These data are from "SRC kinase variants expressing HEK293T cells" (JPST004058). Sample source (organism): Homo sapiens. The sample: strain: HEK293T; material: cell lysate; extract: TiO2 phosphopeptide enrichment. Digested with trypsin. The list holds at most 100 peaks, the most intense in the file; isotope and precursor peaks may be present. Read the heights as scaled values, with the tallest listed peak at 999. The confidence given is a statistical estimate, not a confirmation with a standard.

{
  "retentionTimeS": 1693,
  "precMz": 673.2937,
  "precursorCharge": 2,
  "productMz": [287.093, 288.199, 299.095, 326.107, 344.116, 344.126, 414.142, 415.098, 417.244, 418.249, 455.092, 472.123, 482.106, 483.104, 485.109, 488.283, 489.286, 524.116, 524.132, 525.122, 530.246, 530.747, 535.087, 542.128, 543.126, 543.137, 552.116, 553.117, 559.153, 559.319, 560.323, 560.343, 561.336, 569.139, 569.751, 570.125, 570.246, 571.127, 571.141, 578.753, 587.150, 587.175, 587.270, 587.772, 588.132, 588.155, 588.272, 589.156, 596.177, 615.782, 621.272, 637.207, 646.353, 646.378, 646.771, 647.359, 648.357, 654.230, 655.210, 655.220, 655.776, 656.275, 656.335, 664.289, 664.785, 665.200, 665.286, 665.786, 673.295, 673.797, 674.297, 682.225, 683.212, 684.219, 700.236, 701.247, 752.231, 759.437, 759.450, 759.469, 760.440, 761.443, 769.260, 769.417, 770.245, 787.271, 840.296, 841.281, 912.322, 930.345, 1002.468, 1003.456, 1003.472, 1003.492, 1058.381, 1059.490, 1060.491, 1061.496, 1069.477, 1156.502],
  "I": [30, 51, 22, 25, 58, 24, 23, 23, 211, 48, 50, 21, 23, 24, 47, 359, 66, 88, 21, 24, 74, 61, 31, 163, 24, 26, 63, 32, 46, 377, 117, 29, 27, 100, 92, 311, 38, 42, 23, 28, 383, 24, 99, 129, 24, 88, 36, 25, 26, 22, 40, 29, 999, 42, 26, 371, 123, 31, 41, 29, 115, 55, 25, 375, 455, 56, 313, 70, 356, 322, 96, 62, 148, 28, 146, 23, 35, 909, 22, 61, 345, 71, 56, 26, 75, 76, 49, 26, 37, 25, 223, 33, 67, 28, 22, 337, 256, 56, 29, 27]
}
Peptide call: DGNGY[Phospho]ISAAELR
ID confidence: 99%
Modified residues: phosphorylation on Y5
Calculated monoisotopic mass: 1344.5711 Da
Mass error: +1.3 ppm
Intensity explained: 83%
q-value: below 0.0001
Taxon: Homo sapiens
Measured neutral mass: 1344.573 Da
Order not fixed by the main ion series: L11-R12
Marked peaks: 287.093 -> b3, 288.199 -> y2, 326.107 -> b4-H2O, 344.116 -> b4, 414.142 -> int(GY[Phospho]I), 417.244 -> y3, 418.249 -> y3 13C, 472.123 -> int(GNGY[Phospho]), 488.283 -> y4, 489.286 -> y4 13C, 530.246 -> y9 2+, 530.747 -> y9 2+ 13C, 559.153 -> a5, 559.319 -> y5, 560.323 -> y5 13C, 569.139 -> b5-H2O, 570.125 -> b5-NH3, 571.127 -> b5-NH3 13C, 578.753 -> y10-NH3 2+, 587.150 -> b5, 587.270 -> y10 2+, 587.772 -> y10 2+ 13C, 588.272 -> y10 2+ 13C2, 615.782 -> y11 2+, 646.353 -> y6, 647.359 -> y6 13C, 648.357 -> y6 13C2, 664.289 -> precursor-H2O 2+, 664.785 -> precursor-NH3 2+, 665.286 -> precursor-NH3 2+ 13C, 665.786 -> precursor-NH3 2+ 13C2, 673.295 -> precursor 2+, 673.797 -> precursor 2+ 13C, 674.297 -> precursor 2+ 13C2, 682.225 -> b6-H2O, 683.212 -> b6-NH3, 684.219 -> b6-NH3 13C, 700.236 -> b6, 759.437 -> y7, 760.440 -> y7 13C, 761.443 -> y7 13C2, 769.260 -> b7-H2O, 770.245 -> b7-NH3, 787.271 -> b7, 840.296 -> b8-H2O, 841.281 -> b8-NH3, 912.322 -> b9-NH3, 1002.468 -> y8, 1003.472 -> y8 13C, 1058.381 -> b10, 1059.490 -> y9, 1060.491 -> y9 13C, 1061.496 -> y9 13C2, 1156.502 -> y10-NH3